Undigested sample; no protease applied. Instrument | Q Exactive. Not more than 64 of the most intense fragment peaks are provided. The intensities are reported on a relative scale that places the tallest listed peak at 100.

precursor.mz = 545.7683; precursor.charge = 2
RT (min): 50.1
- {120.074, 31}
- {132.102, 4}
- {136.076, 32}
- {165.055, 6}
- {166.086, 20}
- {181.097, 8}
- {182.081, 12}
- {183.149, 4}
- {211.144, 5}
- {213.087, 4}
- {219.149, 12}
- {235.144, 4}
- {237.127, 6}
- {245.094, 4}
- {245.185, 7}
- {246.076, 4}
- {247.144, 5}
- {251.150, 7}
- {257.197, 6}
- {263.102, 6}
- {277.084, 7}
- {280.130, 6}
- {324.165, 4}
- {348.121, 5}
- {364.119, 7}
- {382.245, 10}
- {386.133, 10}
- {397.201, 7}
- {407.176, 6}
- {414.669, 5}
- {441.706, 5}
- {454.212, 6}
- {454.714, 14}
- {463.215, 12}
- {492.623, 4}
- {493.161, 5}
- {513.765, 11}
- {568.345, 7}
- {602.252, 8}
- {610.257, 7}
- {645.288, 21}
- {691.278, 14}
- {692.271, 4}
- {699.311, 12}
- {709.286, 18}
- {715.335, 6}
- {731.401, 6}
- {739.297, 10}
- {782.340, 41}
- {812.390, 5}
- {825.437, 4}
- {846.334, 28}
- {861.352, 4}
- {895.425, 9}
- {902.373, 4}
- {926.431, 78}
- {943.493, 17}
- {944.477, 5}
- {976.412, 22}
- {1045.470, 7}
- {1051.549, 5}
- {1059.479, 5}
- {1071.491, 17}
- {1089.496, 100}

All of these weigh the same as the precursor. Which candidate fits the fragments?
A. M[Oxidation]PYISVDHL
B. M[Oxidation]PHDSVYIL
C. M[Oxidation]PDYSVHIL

Selected: C, M[Oxidation]PDYSVHIL.

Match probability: 99%
Peak identities:
ion	m/z
y1	132.10
imm Y	136.08
b2-CH4SO	181.10
b2	245.09
y2	245.19
y3	382.25
b7-H2O++	414.67
p-CH4SO++	513.77
y5	568.35
b6-CH4SO	645.29
b6-H2O	691.28
b6	709.29
y6	731.40
b7-CH4SO	782.34
b7	846.33
b8-CH4SO	895.43
y8	943.49